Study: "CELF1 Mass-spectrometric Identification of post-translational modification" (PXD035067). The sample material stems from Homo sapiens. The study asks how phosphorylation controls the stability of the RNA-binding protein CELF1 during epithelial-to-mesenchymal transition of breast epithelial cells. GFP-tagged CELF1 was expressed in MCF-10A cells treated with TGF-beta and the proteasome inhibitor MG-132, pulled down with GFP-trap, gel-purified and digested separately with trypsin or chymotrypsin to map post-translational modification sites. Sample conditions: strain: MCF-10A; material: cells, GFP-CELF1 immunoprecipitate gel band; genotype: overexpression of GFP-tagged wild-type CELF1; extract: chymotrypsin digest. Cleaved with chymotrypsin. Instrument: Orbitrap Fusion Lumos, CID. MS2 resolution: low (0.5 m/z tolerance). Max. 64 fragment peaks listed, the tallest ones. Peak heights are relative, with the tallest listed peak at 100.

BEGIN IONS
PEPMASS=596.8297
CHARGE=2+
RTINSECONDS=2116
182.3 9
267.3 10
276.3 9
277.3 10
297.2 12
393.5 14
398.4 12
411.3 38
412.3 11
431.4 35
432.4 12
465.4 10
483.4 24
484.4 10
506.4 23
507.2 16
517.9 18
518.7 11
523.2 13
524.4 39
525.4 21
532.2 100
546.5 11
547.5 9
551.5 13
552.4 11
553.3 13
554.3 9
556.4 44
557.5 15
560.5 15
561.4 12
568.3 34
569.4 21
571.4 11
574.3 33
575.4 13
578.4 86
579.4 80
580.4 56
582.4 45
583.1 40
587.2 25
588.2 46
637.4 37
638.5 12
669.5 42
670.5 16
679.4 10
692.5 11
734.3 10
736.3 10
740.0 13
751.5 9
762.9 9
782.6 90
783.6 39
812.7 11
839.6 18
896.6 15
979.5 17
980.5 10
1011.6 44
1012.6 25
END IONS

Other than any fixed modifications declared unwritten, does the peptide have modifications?
No, there is none to report.

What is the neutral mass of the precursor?
That works out to 1191.645 Da: (m/z − 1.00728) × 2.

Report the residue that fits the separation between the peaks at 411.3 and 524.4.
Between the peaks lies a gap of 113.1, matching leucine or isoleucine (L/I), for which the residue mass is 113.1.

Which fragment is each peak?
182.3 y1; 297.2 y2; 411.3 y4; 524.4 y5; 637.4 y6; 556.4 b6; 669.5 b7; 782.6 b8; 839.6 b9; 896.6 b10; 1011.6 b11; 588.2 precursor-H2O++; 412.3 y4 M+1; 557.5 b6 M+1; 638.5 y6 M+1; 670.5 b7 M+1; 783.6 b8 M+1; 1012.6 b11 M+1

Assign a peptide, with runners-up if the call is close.
1. KGSLGILLGGDY: 0.99

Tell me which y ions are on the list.
y1, y2, y4, y5 and y6.

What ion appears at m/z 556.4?
m/z 556.4 represents b6, namely the first 6 residues (KGSLGI), charge 1+.

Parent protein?
Angiomotin (AMOT, Q4VCS5), residues 821 to 832.